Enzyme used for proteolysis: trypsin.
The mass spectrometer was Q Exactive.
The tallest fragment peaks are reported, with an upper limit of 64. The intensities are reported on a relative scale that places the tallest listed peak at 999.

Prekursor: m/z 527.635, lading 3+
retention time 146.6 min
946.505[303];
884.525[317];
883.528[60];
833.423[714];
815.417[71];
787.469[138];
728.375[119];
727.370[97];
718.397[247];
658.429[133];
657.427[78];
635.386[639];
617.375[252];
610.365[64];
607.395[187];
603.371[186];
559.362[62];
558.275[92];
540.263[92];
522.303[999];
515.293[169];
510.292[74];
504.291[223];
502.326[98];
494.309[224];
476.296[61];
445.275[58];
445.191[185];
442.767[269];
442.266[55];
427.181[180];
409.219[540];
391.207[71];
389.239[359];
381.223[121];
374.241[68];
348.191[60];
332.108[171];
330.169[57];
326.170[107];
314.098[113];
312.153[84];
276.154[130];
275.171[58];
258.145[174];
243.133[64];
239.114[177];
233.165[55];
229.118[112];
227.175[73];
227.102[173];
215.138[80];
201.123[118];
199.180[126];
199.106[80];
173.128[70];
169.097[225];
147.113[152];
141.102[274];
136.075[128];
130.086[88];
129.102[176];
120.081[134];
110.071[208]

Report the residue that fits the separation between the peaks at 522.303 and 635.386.
The two peaks differ by 113.083; this matches leucine or isoleucine (L/I), residue mass 113.084.

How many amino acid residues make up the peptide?
Its length is 14 residues.

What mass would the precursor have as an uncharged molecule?
The value is 1579.883 Da, the product of (m/z − 1.00728) and 3.

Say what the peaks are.
147.113 = y1 +K, 276.154 = y2 +E, 389.239 = y3 +L, 502.326 = y4 +I, 603.371 = y5 +T, 718.397 = y6 +D, 833.423 = y7 +D, 946.505 = y8 +L, 239.114 = b2 +HT, 409.219 = b4 +GL, 522.303 = b5 +L, 635.386 = b6 +L, 129.102 = y1-H2O, 130.086 = y1-NH3, 258.145 = y2-H2O, 815.417 = y7-H2O, 391.207 = b4-H2O, 504.291 = b5-H2O, 617.375 = b6-H2O, 381.223 = a4, 494.309 = a5, 607.395 = a6, 199.180 = internal-LL-CO, 201.123 = internal-LD-CO, 215.138 = internal-TI, 227.175 = internal-LL, 229.118 = internal-LD, 243.133 = internal-LE, 314.098 = internal-DDT-H2O, 332.108 = internal-DDT, 445.191 = internal-LDDT, 110.071 = imm(H)

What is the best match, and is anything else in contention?
1. HTGLLLLDDTILEK (99%)

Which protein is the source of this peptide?
Prephenate dehydrogenase [NADP(+)] (TYR1, P20049), residues 290 to 303.